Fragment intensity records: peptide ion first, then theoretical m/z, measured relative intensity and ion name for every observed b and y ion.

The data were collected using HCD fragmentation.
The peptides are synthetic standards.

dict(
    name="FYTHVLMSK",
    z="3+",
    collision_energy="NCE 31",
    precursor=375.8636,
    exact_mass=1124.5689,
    data=[(147.113, 54, "y1"), (234.145, 76, "y2"), (275.126, 3, "b4++"), (357.702, 100, "y6++"), (365.185, 47, "y3"), (408.226, 63, "y7++"), (478.269, 56, "y4"), (489.758, 25, "y8++"), (549.246, 10, "b4"), (577.338, 70, "y5"), (648.314, 3, "b5"), (714.397, 35, "y6"), (761.398, 3, "b6"), (815.444, 12, "y7")]
)

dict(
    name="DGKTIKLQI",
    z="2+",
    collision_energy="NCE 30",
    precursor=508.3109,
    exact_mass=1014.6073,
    data=[(132.102, 40, "y1"), (173.056, 6, "b2"), (260.160, 26, "y2"), (301.151, 23, "b3"), (373.245, 16, "y3"), (402.198, 33, "b4"), (422.287, 22, "y7++"), (442.764, 36, "b8++"), (450.797, 66, "y8++"), (501.340, 40, "y4"), (515.282, 31, "b5"), (614.424, 28, "y5"), (643.377, 11, "b6"), (715.471, 100, "y6"), (756.461, 34, "b7"), (884.520, 14, "b8")]
)

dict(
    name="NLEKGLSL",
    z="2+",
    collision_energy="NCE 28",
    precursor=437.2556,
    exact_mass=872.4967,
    data=[(132.102, 55, "y1"), (219.134, 50, "y2"), (228.134, 28, "b2"), (357.177, 8, "b3"), (380.234, 5, "y7++"), (389.239, 2, "y4"), (485.272, 2, "b4"), (517.334, 28, "y5"), (542.293, 5, "b5"), (646.377, 100, "y6"), (655.377, 12, "b6"), (742.409, 12, "b7"), (759.461, 15, "y7")]
)

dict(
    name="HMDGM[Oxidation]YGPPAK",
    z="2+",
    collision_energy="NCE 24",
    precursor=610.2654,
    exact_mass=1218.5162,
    data=[(147.113, 19, "y1"), (269.107, 90, "b2"), (315.203, 12, "y3"), (384.134, 18, "b3"), (404.641, 15, "b7++"), (412.255, 23, "y4"), (453.168, 17, "b8++"), (469.277, 20, "y5"), (541.736, 11, "y10++"), (808.275, 41, "b7"), (836.397, 16, "y8"), (905.328, 9, "b8"), (951.424, 100, "y9"), (1073.418, 13, "b10"), (1082.464, 59, "y10")]
)

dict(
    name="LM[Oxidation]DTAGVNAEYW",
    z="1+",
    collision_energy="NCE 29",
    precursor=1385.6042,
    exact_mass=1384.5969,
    data=[(368.160, 36, "y2"), (376.154, 27, "b3"), (477.201, 22, "b4"), (548.238, 23, "b5"), (605.260, 44, "b6"), (704.328, 100, "b7"), (818.371, 39, "b8"), (889.408, 62, "b9"), (1018.451, 39, "b10")]
)

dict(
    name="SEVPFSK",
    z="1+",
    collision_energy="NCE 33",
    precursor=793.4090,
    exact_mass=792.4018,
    data=[(147.113, 2, "y1"), (217.082, 21, "b2"), (234.145, 31, "y2"), (316.150, 7, "b3"), (381.213, 13, "y3"), (413.203, 5, "b4"), (478.266, 100, "y4"), (577.334, 12, "y5"), (647.304, 1, "b6")]
)

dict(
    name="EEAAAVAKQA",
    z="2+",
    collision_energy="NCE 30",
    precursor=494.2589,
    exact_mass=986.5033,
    data=[(218.114, 41, "y2"), (259.092, 85, "b2"), (330.130, 41, "b3"), (346.208, 56, "y3"), (401.167, 15, "b4"), (417.246, 100, "y4"), (472.204, 13, "b5"), (516.314, 74, "y5"), (587.351, 77, "y6"), (658.388, 43, "y7"), (729.425, 43, "y8")]
)

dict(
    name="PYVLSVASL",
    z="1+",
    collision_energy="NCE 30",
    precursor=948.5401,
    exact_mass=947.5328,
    data=[(219.134, 2, "y2"), (261.123, 70, "b2"), (290.171, 1, "y3"), (360.192, 100, "b3"), (473.276, 29, "b4"), (476.271, 2, "y5"), (560.308, 24, "b5"), (589.356, 2, "y6"), (659.376, 4, "b6"), (730.413, 5, "b7"), (817.445, 2, "b8")]
)